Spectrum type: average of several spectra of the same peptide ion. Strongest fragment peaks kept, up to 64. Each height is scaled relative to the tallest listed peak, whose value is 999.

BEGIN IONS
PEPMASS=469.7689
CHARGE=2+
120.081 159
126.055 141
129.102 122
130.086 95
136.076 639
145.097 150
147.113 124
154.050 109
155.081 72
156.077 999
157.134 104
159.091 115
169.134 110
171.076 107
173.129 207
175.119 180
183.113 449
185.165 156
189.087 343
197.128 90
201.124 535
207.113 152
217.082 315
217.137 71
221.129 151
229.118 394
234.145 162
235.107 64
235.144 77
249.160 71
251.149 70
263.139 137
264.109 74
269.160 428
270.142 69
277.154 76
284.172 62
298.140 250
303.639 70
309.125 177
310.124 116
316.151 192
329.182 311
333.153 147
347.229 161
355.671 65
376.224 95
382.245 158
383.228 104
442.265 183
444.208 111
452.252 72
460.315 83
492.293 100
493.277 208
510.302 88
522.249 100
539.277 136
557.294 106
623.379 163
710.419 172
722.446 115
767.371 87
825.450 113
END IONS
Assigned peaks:
- 156.077: y1
- 269.160: y2
- 382.245: y3
- 510.302: y4
- 710.419: y6
- 825.450: y7
- 229.118: b2
- 316.151: b3
- 557.294: b5
- 251.149: y2-H2O
- 492.293: y4-H2O
- 493.277: y4-NH3
- 298.140: b3-H2O
- 539.277: b5-H2O
- 201.124: a2
- 329.182: int. SLQ
- 442.265: int. SLQL
- 444.208: int. DSLQ
Assignment: LDSLQLLH
Certainty: high, 99%
Modified residues: none
Chemical formula: C42H71N11O13
Calculated mass: 937.5233 Da
Cleavages seen: 7 of 7
Protein: Biosynthetic arginine decarboxylase (speA, P21170)
Residues: 263-270
Order taken from the database: none

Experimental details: Material from Escherichia coli was analysed. Fragmented by HCD.